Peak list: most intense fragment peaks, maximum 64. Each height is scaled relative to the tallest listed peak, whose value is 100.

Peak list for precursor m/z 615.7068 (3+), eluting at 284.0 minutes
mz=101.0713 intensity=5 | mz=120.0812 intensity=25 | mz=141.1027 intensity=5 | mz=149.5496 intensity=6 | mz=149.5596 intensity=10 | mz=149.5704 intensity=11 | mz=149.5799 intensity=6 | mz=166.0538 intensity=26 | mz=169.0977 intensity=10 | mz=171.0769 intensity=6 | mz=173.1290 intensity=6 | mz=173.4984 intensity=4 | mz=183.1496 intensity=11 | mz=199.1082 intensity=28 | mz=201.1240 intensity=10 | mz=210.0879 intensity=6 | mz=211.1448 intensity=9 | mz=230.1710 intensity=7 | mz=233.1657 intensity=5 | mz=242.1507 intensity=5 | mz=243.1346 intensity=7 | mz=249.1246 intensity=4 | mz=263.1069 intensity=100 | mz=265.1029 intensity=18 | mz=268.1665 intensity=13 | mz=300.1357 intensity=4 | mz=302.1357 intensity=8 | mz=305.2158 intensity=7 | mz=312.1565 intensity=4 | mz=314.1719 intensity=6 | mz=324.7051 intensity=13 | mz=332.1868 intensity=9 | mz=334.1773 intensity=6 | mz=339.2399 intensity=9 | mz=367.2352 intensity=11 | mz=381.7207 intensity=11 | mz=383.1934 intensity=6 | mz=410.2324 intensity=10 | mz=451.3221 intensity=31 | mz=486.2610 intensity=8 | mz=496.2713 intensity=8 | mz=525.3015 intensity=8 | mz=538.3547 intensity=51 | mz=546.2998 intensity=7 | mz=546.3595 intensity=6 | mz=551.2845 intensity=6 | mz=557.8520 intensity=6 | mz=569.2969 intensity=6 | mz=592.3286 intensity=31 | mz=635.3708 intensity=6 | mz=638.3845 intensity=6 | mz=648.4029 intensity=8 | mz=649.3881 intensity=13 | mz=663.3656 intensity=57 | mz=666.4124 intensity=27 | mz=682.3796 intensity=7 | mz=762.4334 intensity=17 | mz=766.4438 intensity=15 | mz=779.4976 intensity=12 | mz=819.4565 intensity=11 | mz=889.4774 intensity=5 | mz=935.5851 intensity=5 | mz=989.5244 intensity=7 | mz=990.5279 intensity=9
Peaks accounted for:
451.3221	y1
538.3547	y2
666.4124	y3
779.4976	y4
935.5851	y6
201.1240	b2
648.4029	y3-H2O
649.3881	y3-NH3
324.7051	y3-H2O++
682.3796	b7-H2O
173.1290	a2
268.1665	PLG internal
302.1357	SVD internal
367.2352	PLGV internal
101.0713	immonium Q
305.2158	tag ion
Proposed peptide: LSVDLTAPLGVLQSK[+304.2071]
Probability: 0.90
Next best: none found
Modifications: a TMTpro tag on K15 | Formula: C77[13C]7H146N18[15N]2O25 | Mass error: +2.3 ppm | Matched intensity: 28% | Backbone bonds with an ion: 6 of 14 | Observed mass: 1844.099 Da

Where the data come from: Species: Mus musculus. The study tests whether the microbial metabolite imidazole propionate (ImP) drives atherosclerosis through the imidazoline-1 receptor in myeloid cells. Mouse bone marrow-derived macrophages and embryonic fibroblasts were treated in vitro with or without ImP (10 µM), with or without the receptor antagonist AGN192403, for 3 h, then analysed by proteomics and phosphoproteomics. Proteolysis: trypsin. Fragmentation was carried out by HCD, with Orbitrap Fusion as the instrument.